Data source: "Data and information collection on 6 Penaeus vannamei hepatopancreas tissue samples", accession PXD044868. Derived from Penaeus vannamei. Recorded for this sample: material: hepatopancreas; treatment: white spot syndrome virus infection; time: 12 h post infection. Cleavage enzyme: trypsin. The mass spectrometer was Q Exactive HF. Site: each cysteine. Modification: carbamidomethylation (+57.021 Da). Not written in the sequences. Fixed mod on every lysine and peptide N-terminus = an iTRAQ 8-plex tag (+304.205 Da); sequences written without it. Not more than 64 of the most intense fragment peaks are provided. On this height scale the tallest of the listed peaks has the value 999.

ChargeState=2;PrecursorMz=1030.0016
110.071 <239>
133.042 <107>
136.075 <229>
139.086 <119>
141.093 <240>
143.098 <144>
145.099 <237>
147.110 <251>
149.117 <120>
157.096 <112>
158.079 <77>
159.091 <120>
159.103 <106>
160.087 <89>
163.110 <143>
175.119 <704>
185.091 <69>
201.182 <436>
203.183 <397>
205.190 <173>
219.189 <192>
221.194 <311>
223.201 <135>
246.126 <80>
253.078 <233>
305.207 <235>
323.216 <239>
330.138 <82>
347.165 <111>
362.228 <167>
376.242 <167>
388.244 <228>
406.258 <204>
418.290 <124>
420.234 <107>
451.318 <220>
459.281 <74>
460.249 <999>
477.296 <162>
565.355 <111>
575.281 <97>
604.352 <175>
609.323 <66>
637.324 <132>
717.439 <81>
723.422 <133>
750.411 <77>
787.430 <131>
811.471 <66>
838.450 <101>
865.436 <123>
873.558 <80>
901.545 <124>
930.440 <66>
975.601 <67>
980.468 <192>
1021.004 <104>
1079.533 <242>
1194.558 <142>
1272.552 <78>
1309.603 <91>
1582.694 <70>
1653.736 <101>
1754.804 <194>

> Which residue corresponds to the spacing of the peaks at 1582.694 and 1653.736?
The spacing comes out at 71.042. That corresponds to alanine (A), residue mass 71.037.

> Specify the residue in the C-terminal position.
That is arginine (R).

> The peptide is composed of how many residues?
Its length is 15 residues.

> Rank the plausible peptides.
- TACIDDYEVIDIGDR, probability 0.99

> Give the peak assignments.
y1+ 175.119, y3+ 347.165, y4+ 460.249, y5+ 575.281, y7+ 787.430, y9+ 1079.533, y10+ 1194.558, y13+ 1582.694, y14+ 1653.736, b1+ 406.258, b2+ 477.296, b3+ 637.324, b4+ 750.411, b5+ 865.436, b6+ 980.468, b8+ 1272.552, y3-NH3+ 330.138, b2-H2O+ 459.281, a3+ 609.323, parent-H2O++ 1021.004, immonium C(cam) 133.042, immonium Y 136.075

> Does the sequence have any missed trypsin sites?
No, none.

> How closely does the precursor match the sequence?
Calculated m/z: 1030.0014; error: +0.2 ppm.

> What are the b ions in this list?
b1, b2, b3, b4, b5, b6 and b8.